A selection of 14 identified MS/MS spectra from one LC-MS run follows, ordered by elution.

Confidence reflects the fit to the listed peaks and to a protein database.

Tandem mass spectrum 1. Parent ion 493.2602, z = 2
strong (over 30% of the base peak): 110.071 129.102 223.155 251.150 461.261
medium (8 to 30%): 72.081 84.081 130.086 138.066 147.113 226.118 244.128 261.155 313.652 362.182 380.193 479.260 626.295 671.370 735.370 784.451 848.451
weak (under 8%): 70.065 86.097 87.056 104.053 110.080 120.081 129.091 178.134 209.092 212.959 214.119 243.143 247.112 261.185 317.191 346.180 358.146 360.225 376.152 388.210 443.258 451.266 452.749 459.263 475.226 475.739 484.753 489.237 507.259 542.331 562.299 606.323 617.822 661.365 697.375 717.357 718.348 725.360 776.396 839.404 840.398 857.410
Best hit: HIEVM(ox)VNK
P(correct): 0.99
Lower-ranked matches: -
Formula: C42H72N12O13S; Protein match: Sterol carrier protein 2 (SCP2, P07857); Location: 142-149; Order taken from the database: none
Peaks accounted for: imm(V) (72.081), imm(K-NH3) (84.081), imm(L/I) (86.097), imm(N) (87.056), imm(M) (104.053), imm(H) (110.071), y1-H2O (129.102), y1-NH3 (130.086), y1 (147.113), VN internal (214.119), a2 (223.155), y2-H2O (243.143), y2-NH3 (244.128), VM(ox) internal (247.112), b2 (251.150), y2 (261.155), b5++ (313.652), VM(ox)V internal (346.180), y3 (360.225), b3-H2O (362.182), EVM(ox) internal (376.152), b3 (380.193), y4-CH4SO (443.258), a4 (451.266), prec-CH4SO++ (461.261), b4 (479.260), IEVM(ox) internal (489.237), y4 (507.259), y5-CH4SO (542.331), b5-CH4SO (562.299), y5 (606.323), b5 (626.295), b6-CH4SO (661.365), y6-CH4SO (671.370), y6-H2O (717.357), y6-NH3 (718.348), b6 (725.360), y6 (735.370), y7-CH4SO (784.451), b7 (839.404), y7 (848.451)

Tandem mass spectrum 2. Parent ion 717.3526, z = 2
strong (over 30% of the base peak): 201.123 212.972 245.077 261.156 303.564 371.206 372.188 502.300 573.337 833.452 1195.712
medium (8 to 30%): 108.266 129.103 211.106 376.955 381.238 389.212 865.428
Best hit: EVDEQM(ox)LAIQNK
P(correct): 0.90
Lower-ranked matches: -
Formula: C59H100N16O23S; Protein match: Tubulin beta-6 chain (TUBB6, Q2HJ81); Location: 325-336; Order taken from the database: E1-Q5, M6-L7, N11-K12
Peaks accounted for: y1-H2O (129.103), a2 (201.123), b2-H2O (211.106), DE internal (245.077), y2 (261.156), y3-H2O (371.206), y3-NH3 (372.188), y3 (389.212), y4 (502.300), y5 (573.337), y7 (833.452)

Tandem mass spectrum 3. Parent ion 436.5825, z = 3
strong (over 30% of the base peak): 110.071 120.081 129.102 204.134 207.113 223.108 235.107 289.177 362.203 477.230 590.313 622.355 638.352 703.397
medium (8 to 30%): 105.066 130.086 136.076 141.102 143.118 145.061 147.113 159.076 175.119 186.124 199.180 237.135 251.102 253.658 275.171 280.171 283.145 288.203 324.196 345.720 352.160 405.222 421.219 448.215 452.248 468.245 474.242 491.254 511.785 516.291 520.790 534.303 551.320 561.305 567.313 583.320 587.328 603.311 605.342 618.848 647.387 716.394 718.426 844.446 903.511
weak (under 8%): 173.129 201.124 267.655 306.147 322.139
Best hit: APVHSILLDSAGK
P(correct): 0.99
Lower-ranked matches: -
Formula: C58H98N16O18; Protein match: All-trans-retinol 13,14-reductase (RETSAT, E1BDK9); Location: 317-329; Order taken from the database: P2-V3, S5-I6
Peaks accounted for: imm(H) (110.071), y1-H2O (129.102), y1-NH3 (130.086), a2 (141.102), y1 (147.113), y2-H2O (186.124), y2 (204.134), y3 (275.171), y4 (362.203), b4 (405.222), PVHS internal (421.219), b5-H2O (474.242), y5 (477.230), y10-H2O++ (511.785), y10++ (520.790), PVHSI internal (534.303), b6-H2O (587.328), y6 (590.313), b6 (605.342), y12++ (618.848), PVHSIL internal (647.387), y7 (703.397), b7 (718.426), y9 (903.511)

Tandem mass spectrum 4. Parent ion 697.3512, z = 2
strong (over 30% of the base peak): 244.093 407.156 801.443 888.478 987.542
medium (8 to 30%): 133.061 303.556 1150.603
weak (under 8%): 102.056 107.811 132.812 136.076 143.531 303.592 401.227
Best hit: DQYVSPETVTVR
P(correct): 0.90
Lower-ranked matches: -
Formula: C60H96N16O22; Protein match: Sushi domain-containing protein (G3N0S9); Location: 100-111; Order taken from the database: D1-Q2, P6-R12
Peaks accounted for: imm(E) (102.056), imm(Y) (136.076), b2 (244.093), y7++ (401.227), b3 (407.156), y7 (801.443), y8 (888.478), y9 (987.542), y10 (1150.603)

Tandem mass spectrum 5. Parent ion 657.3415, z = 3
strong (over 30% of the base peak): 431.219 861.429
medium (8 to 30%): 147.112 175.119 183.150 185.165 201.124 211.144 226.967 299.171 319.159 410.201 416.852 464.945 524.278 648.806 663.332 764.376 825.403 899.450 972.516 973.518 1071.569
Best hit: EVAQLSEAAPLPTETQASK
P(correct): 0.90
Lower-ranked matches: -
Formula: C84H140N22O32; Protein match: AP-1 complex subunit gamma (AP1G2, F6QYT8); Location: 703-721; Order taken from the database: E1-A9, P10-L11, E14-S18
Peaks accounted for: y1 (147.112), PL-CO internal (183.150), a2 (201.124), PL internal (211.144), VAQ internal (299.171), b4-H2O (410.201), y8++ (431.219), b5-NH3 (524.278), y6 (663.332), y7 (764.376), y8 (861.429), b9 (899.450), y10 (1071.569)

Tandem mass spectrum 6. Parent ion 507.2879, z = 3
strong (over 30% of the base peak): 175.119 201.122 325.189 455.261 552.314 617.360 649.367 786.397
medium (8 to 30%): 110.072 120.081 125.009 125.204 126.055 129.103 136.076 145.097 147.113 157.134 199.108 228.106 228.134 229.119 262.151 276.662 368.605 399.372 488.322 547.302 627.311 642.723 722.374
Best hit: TAGTGGLSLLPPPPGGK
P(correct): 0.90
Lower-ranked matches: -
Formula: C68H114N18O21; Protein match: Adaptin ear-binding coat-associated protein 1 (NECAP1, Q3T093); Location: 178-194; Order taken from the database: T1-L10, P13-G16
Peaks accounted for: y1-H2O (129.103), a2 (145.097), y1 (147.113), LS internal (201.122), y5++ (228.134), y6++ (276.662), y7++ (325.189), y5 (455.261), y6 (552.314), b8-H2O (627.311), y7 (649.367)

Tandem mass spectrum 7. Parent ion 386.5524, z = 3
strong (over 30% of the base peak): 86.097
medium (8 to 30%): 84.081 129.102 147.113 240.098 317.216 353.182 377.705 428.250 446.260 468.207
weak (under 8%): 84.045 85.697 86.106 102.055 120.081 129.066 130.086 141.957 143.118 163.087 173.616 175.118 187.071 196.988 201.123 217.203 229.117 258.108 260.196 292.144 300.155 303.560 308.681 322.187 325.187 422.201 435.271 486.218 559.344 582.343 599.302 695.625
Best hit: EQIDIIEGIK
P(correct): 0.99
Lower-ranked matches: -
Formula: C51H88N12O18; Order taken from the database: E1-Q2, I3-D4
Peaks accounted for: imm(E-H2O) (84.045), imm(K-NH3) (84.081), imm(L/I) (86.097), a1 (102.055), y1-H2O (129.102), y1-NH3 (130.086), y1 (147.113), EG internal (187.071), ID-CO internal (201.123), ID internal (229.117), b2-H2O (240.098), b2 (258.108), y2 (260.196), IEG internal (300.155), y3 (317.216), b3-H2O (353.182), y4-H2O (428.250), y4 (446.260), b4-H2O (468.207), b4 (486.218), y5 (559.344), b5 (599.302)

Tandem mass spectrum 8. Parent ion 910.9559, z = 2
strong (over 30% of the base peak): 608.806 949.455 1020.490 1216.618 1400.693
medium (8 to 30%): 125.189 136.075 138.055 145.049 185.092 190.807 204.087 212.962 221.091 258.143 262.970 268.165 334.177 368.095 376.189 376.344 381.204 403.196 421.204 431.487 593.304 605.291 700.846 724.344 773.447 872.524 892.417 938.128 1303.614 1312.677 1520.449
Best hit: YGLSPSPVAPQMFGNAGK
P(correct): 0.90
Lower-ranked matches: -
Formula: C82H125N21O24S; Protein match: Sterol carrier protein 2 (SCP2, P07857); Location: 150-167; Order taken from the database: Y1-G2, P5-S6, P7-V8, P10-Q11, F13-K18
Peaks accounted for: imm(Y) (136.075), SP internal (185.092), b2 (221.091), y3-NH3 (258.143), PVA internal (268.165), b3 (334.177), b4-H2O (403.196), b4 (421.204), y6 (593.304), b6 (605.291), y12++ (608.806), y14++ (700.846), y7 (724.344), y9 (949.455), y10 (1020.490), y12 (1216.618), y14 (1400.693)

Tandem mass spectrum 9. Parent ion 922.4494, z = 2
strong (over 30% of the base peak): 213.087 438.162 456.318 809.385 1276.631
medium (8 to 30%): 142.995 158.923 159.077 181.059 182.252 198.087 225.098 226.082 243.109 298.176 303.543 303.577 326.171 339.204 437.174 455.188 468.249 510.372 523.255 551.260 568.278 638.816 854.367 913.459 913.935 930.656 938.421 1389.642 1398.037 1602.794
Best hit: QNPDIPQLEPC(pam)DYLK
P(correct): 0.90
Lower-ranked matches: -
Formula: C81H126N20O27S; Protein match: Peroxisomal bifunctional enzyme (EHHADH, A0AAA9SND8); Location: 685-699; Order taken from the database: Q1-N2, P3-D4, P6-L8, P10-K15
Peaks accounted for: PD internal (213.087), b2-H2O (225.098), b2-NH3 (226.082), b2 (243.109), PDI internal (326.171), IPQ internal (339.204), b4-H2O (437.174), b4-NH3 (438.162), b4 (455.188), PQLE internal (468.249), b5 (568.278), y10++ (638.816), y6 (809.385), prec-H2O++ (913.459), prec-NH3++ (913.935), y7 (938.421), y10 (1276.631)

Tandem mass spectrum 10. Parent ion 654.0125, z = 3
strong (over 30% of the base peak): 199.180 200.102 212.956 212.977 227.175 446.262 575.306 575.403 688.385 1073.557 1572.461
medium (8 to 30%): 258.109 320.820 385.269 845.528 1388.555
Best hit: ILSVSSTQAQQELEDLAK
P(correct): 0.90
Lower-ranked matches: -
Formula: C83H142N22O32; Protein match: Sialate O-acetylesterase (SIAE, F1N0F2); Location: 293-310; Order taken from the database: S3-T7, Q8-A9, Q10-L13, D15-K18
Peaks accounted for: a2 (199.180), QA internal (200.102), b2 (227.175), QE internal (258.109), y4 (446.262), y5 (575.306), b7 (688.385), y9 (1073.557)

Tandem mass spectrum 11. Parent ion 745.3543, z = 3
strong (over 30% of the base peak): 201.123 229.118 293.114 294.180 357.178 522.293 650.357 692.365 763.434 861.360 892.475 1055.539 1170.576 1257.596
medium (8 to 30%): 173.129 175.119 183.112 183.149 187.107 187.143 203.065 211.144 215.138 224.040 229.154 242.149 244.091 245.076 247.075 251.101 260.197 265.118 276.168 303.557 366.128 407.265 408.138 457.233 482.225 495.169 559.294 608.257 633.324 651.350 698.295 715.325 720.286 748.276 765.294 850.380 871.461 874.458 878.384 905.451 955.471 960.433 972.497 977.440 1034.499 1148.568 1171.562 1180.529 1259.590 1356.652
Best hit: IDIDNSGYVSDYELQDLFK
P(correct): 0.99
Lower-ranked matches: -
Formula: C100H148N22O36; Protein match: Plastin-1 (PLS1, A6H742); Location: 23-41; Order taken from the database: I1-D2, I3-D4, N5-G7, F18-K19
Peaks accounted for: VS internal (187.107), a2 (201.123), SD internal (203.065), b2 (229.118), LQ internal (242.149), QD internal (244.091), YE-CO internal (265.118), y2-H2O (276.168), YE internal (293.114), y2 (294.180), LQD internal (357.178), SDY internal (366.128), y3 (407.265), DYE internal (408.138), b4 (457.233), SDYE internal (495.169), y4 (522.293), y5-NH3 (633.324), y5 (650.357), b7-NH3 (698.295), b7 (715.325), y6 (763.434), b8-NH3 (861.360), y7-H2O (874.458), b8 (878.384), y7 (892.475), b9-NH3 (960.433), b9 (977.440), y8 (1055.539), y9 (1170.576), y10 (1257.596), y11 (1356.652)

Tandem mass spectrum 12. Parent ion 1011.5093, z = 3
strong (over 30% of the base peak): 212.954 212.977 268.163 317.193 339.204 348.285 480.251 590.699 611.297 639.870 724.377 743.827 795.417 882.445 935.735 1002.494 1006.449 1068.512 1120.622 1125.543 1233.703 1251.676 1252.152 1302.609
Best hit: LTAILSHSPSLLNETSENGWSALMYAAR
P(correct): 0.90
Lower-ranked matches: -
Formula: C133H210N36O43S; Protein match: NAD-capped RNA hydrolase NUDT12 (NUDT12, A0AAF6ZDK8); Location: 28-55; Order taken from the database: L1-L11, N13-N18, A26-R28
Peaks accounted for: b3-H2O (268.163), y3 (317.193), y4 (480.251), y5 (611.297), y6 (724.377), y7 (795.417), y8 (882.445), y9 (1068.512), b11 (1120.622), y10 (1125.543), b12 (1233.703)

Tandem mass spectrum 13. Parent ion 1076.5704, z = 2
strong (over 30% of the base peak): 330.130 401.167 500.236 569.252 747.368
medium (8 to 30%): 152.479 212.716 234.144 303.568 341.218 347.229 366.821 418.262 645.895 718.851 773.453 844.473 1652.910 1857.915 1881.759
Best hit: (ac)-TDAAVSFAKDFLAGGVAAAISK
P(correct): 0.90
Lower-ranked matches: -
Formula: C97H154N24O31; Protein match: ADP/ATP translocase 2 (SLC25A5, Q8SQH5); Location: 2-23; Order taken from the database: T1-A3, S6-A13, V16-A18, S21-K22
Peaks accounted for: y2 (234.144), b3 (330.130), y3 (347.229), b4 (401.167), y4 (418.262), b5 (500.236), b6-H2O (569.252), b14++ (718.851), b15++ (747.368), y9 (773.453), y17 (1652.910)

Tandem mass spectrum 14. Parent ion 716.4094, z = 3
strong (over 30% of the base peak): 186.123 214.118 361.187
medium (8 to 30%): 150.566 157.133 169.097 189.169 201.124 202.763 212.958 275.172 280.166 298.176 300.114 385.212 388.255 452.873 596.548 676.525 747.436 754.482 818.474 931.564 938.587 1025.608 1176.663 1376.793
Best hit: NVFISPLSISSALAM(ox)VLLGAK
P(correct): 0.90
Lower-ranked matches: -
Formula: C98H167N23O28S; Protein match: Serpin B6 (SERPINB6, O02739); Location: 26-46; Order taken from the database: N1-V2, I4-L7, S8-I9, S10-A12, M15-L17, G19-K21
Peaks accounted for: a2 (186.123), y2-NH3 (201.124), b2 (214.118), y3 (275.172), ISP-H2O internal (280.166), ISP internal (298.176), b3 (361.187), y4 (388.255), y7 (747.436), y8-CH4SO (754.482), y8 (818.474), y9 (931.564), y12 (1176.663), y14 (1376.793)

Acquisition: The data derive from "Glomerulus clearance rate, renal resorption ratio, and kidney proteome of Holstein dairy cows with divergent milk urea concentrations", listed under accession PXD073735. This sample is of Bos taurus origin. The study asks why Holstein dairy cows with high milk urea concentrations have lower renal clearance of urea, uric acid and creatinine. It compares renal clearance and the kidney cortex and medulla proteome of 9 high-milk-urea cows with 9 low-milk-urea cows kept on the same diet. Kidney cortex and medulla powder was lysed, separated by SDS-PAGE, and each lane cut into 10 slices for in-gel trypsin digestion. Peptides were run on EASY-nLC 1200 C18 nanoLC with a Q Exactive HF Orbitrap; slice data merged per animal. Sample conditions: strain: German Holstein; material: kidney cortex and medulla; medium: total mixed ration, 15% crude protein. Proteins were subjected to digestion with trypsin. The instrument in this experiment was Q Exactive HF.